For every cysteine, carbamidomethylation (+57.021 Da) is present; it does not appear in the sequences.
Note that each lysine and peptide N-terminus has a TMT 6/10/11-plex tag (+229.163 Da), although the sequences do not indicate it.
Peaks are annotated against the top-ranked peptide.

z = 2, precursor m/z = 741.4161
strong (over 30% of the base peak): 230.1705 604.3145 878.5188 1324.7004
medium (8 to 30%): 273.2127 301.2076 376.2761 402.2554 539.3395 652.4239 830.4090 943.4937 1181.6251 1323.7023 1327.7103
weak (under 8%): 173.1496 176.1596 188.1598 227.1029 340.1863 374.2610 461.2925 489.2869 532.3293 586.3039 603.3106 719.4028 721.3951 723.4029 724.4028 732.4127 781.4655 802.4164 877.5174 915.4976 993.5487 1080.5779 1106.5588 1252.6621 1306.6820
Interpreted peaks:
376.2761: y1
539.3395: y2
652.4239: y3
781.4655: y4
878.5188: y5
993.5487: y6
1080.5779: y7
1181.6251: y8
301.2076: b1
402.2554: b2
489.2869: b3
604.3145: b4
830.4090: b6
943.4937: b7
1106.5588: b8
586.3039: b4-H2O
273.2127: a1
374.2610: a2
461.2925: a3
802.4164: a6
915.4976: a7
732.4127: prec-H2O++
227.1029: internal-PE
340.1863: internal-PEI
230.1705: whole tag
Sequence: ATSDPEIYK
Confidence: very high
Competing matches: none close
Modified residues: only the fixed ones; Explained intensity: 78%; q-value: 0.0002; Species: Synechococcus elongatus; Precursor neutral mass: 1480.818 Da

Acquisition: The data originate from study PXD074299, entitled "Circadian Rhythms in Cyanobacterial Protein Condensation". Sampled organism(s): Synechococcus elongatus PCC 7942 = FACHB-805. Sample details: strain: PCC 7942; time: dawn; extract: soluble supernatant fraction. Enzymatic digestion was performed using trypsin. The fragmentation method was HCD, and the measurements were made on Orbitrap Fusion Lumos.